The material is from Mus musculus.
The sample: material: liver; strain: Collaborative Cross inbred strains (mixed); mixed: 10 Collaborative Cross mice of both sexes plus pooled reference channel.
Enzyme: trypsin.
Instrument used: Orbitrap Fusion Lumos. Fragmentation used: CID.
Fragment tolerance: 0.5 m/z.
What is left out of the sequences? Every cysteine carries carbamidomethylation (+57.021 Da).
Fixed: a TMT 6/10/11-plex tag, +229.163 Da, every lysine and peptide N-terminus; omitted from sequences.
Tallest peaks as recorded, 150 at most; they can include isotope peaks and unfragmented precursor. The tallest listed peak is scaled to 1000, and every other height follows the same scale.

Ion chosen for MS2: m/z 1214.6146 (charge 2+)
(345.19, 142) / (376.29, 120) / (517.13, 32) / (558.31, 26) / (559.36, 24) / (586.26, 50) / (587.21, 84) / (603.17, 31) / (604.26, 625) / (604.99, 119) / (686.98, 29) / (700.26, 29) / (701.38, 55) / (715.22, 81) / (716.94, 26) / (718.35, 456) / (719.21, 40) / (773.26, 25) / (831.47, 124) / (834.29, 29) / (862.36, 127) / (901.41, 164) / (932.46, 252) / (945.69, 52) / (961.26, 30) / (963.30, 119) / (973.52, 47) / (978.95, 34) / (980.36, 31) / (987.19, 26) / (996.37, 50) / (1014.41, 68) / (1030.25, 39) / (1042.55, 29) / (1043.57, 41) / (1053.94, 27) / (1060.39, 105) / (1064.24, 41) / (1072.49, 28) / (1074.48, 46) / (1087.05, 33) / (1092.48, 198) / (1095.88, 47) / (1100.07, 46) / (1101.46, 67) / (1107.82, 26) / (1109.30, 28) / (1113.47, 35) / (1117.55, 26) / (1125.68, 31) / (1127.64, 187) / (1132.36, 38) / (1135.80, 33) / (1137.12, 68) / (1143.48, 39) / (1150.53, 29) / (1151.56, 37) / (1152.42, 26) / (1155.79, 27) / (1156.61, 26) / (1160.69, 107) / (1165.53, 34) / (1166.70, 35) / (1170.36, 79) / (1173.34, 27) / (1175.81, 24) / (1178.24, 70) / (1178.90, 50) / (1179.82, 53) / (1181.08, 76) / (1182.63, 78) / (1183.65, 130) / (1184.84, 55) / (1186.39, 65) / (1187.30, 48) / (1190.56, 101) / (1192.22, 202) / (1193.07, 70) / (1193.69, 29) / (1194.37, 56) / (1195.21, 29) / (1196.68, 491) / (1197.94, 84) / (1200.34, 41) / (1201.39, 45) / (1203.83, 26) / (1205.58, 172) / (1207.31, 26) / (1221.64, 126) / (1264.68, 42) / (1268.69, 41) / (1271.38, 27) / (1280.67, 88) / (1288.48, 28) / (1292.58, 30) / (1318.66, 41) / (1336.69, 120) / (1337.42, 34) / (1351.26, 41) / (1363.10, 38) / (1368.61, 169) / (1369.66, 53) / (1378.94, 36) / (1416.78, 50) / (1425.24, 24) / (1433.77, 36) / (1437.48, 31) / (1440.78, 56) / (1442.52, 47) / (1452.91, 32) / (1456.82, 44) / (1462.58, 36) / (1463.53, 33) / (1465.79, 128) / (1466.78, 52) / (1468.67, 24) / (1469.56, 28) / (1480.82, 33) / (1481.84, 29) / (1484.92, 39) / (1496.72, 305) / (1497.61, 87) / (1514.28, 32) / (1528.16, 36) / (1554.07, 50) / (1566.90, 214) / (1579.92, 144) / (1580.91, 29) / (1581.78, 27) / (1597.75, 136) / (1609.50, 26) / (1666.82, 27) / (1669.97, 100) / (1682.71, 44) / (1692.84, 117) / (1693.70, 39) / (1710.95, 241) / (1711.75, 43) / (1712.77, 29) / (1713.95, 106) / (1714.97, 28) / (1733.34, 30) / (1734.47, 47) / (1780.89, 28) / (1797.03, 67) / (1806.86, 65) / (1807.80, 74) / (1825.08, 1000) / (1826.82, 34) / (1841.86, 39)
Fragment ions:
  376.29 y(1)
  604.26 y(3)
  718.35 y(4)
  831.47 y(5)
  932.46 y(6)
  1060.39 y(7)
  1336.69 y(9)
  1465.79 y(10)
  1566.90 y(11)
  1713.95 y(12)
  1841.86 y(13)
  345.19 b(1)
  587.21 b(4)
  715.22 b(5)
  862.36 b(6)
  963.30 b(7)
  1092.48 b(8)
  1221.64 b(9)
  1368.61 b(10)
  1496.72 b(11)
  1597.75 b(12)
  1710.95 b(13)
  1825.08 b(14)
  701.38 y(4)-NH3
  1043.57 y(7)-NH3
  1190.56 y(8)-NH3
  1318.66 y(9)-H2O
  1074.48 b(8)-H2O
  1692.84 b(13)-H2O
  1806.86 b(14)-H2O
  1205.58 precursor-H2O^2
  719.21 y(4) M+1
  1369.66 b(10) M+1
  1466.78 y(10) M+1
  1497.61 b(11) M+1
  1714.97 y(12) M+1
Peptide matches:
1. DGGQQFTEEFQTLNPMK, 0.99
PTMs: only the fixed ones
Formula: C101[13C]8H168N24[15N]2O34S
Calculated monoisotopic mass: 2427.2146 Da
Error: +0.0 ppm
Cleavages seen: 13 of 16
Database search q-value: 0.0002
Source protein: Maleylacetoacetate isomerase (Gstz1, Q9WVL0)
Residues: 41-57
Observed mass: 2427.215 Da
Residues the ladder does not order: G2-Q4, P15-M16